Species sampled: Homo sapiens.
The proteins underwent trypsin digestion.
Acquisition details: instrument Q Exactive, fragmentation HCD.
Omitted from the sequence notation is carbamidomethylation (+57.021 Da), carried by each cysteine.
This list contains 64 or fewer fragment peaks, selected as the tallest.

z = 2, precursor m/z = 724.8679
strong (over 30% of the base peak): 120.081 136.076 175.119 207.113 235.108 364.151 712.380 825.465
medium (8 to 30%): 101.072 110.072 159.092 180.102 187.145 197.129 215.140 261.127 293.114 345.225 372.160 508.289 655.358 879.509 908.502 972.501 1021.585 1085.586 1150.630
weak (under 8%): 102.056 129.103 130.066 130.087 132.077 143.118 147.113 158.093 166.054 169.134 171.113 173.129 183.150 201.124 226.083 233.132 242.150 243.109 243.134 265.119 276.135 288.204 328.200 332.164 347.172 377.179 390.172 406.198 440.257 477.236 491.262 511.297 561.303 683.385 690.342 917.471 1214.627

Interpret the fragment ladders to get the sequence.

The precursor ion (m/z 724.8679, charge 2+) has a neutral mass of 1447.721 Da.

Start at 19.018 (water plus a proton) and follow the y series from the C-terminus:
y1 175.119: +156.101 = R
y2 288.204: +113.085 = L/I
y3 345.225: +57.021 = G
y4 508.289: +163.064 = Y
y5 655.358: +147.069 = F
y6 712.380: +57.022 = G
y7 825.465: +113.085 = L/I
y8 972.501: +147.036 = M(+15.99)
y9 1085.586: +113.085 = L/I
y10 1214.627: +129.041 = E
How far from the last y ion to MH+? 234.10 = a gap (could be A + Y, or F + S, or H + P, in either order)

b series, reading in from the N-terminus, initial value a proton (1.007):
b2 235.108: +234.101 = a gap (could be A + Y, or F + S, or H + P, in either order)
b3 364.151: +129.043 = E
b4 477.236: +113.085 = L/I

Together the steps give [gap 234.101]ELM[Oxidation]LGFYGLR, with each open stretch written as its mass. Leu and Ile weigh the same, so both are written L.

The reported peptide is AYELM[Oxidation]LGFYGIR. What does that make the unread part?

The gap of 234.101 is AY, calculated 234.100.
Calculated mass 1447.717 Da; observed 1447.721 Da.

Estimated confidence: almost certain
Annotated peaks: 102.056 = imm E, 120.081 = imm F, 136.076 = imm Y, 143.118 = internal LG-CO, 158.093 = y(1)-NH3, 171.113 = internal LG, 175.119 = y(1), 207.113 = a(2), 215.140 = internal EL-CO, 233.132 = internal LM[Oxidation]-CO, 235.108 = b(2), 243.134 = internal EL, 261.127 = internal LM[Oxidation], 265.119 = internal YE-CO, 288.204 = y(2), 293.114 = internal YE, 328.200 = y(3)-NH3, 345.225 = y(3), 364.151 = b(3), 372.160 = internal ELM[Oxidation]-H2O, 390.172 = internal ELM[Oxidation], 406.198 = internal YEL, 477.236 = b(4), 491.262 = y(4)-NH3, 508.289 = y(4), 655.358 = y(5), 712.380 = y(6), 825.465 = y(7), 908.502 = y(8)-CH4SO, 972.501 = y(8), 1021.585 = y(9)-CH4SO, 1085.586 = y(9), 1150.630 = y(10)-CH4SO, 1214.627 = y(10)